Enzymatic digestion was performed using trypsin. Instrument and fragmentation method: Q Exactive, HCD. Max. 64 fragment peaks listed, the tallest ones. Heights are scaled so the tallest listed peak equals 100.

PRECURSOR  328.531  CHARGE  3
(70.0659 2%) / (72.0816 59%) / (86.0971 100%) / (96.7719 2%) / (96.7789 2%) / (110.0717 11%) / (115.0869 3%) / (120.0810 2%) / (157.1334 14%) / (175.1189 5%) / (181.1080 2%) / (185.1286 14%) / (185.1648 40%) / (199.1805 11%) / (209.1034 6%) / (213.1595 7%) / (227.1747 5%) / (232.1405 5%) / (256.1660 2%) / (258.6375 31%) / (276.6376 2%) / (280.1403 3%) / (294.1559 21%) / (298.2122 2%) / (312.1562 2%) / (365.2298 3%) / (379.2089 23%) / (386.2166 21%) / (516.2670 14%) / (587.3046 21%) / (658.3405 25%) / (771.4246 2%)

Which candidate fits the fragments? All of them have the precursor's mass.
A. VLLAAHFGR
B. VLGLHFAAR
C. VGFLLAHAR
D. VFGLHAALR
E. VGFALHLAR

Chosen: A (VLLAAHFGR).

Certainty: 0.99
Peak labels:
immonium L/I 86.10
immonium V 72.08
a2 185.16
y4++ 258.64
y6 658.34
y3 379.21
y5++ 294.16
y5 587.30
y7++ 386.22
y4 516.27
LA internal 185.13
LA-CO internal 157.13
LL-CO internal 199.18
immonium H 110.07
b2 213.16
AH internal 209.10
y2 232.14
LL internal 227.17
y1 175.12
AAH internal 280.14
AH-CO internal 181.11
LLA internal 298.21
y7 771.42
LAA internal 256.17
immonium F 120.08